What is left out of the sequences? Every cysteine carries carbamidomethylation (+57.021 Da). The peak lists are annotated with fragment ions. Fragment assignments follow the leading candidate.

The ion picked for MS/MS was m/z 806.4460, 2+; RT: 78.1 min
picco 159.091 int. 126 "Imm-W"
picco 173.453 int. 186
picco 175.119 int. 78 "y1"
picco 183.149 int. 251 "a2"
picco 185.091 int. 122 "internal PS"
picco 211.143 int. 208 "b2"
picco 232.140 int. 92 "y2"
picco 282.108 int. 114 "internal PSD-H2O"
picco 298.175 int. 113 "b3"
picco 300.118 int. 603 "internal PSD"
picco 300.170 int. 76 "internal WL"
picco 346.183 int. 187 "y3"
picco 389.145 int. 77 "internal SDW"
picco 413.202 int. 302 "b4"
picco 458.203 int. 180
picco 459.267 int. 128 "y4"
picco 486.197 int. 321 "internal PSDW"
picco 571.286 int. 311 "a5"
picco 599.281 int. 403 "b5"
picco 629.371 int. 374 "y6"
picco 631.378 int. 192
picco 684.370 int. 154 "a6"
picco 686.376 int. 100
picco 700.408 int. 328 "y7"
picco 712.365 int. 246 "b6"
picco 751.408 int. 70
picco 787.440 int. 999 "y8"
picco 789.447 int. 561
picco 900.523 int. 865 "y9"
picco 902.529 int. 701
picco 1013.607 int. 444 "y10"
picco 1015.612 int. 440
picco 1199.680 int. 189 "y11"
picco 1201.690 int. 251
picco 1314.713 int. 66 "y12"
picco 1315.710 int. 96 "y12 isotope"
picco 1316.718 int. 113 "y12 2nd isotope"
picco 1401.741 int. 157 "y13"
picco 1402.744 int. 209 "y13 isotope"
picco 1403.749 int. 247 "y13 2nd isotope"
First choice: LPSDWLLSAGLINGR
Chance of being right: 99%
Modified residues: none | Elemental formula: C73H118N20O21 | Calculated mass: 1610.8780 Da | Share of listed intensity explained: 75% | Bond coverage: 12 of 14 | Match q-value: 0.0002 | Protein: 5-methyltetrahydropteroyltriglutamate--homocysteine methyltransferase (metE, Q8X8L5) | Protein's organism: Escherichia coli | Measured neutral mass: 1610.877 Da

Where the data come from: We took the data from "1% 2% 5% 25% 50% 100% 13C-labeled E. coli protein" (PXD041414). organism=Escherichia coli. Recorded for this sample: material: cells; medium: M9 minimal medium with glucose; extract: TCA-acetone protein extract, FASP tryptic digest; treatment: 13C-glucose labelling; dose: 5% 13C atom abundance. Digestion was done with trypsin. Instrument used: Orbitrap Fusion. Fragmentation used: HCD.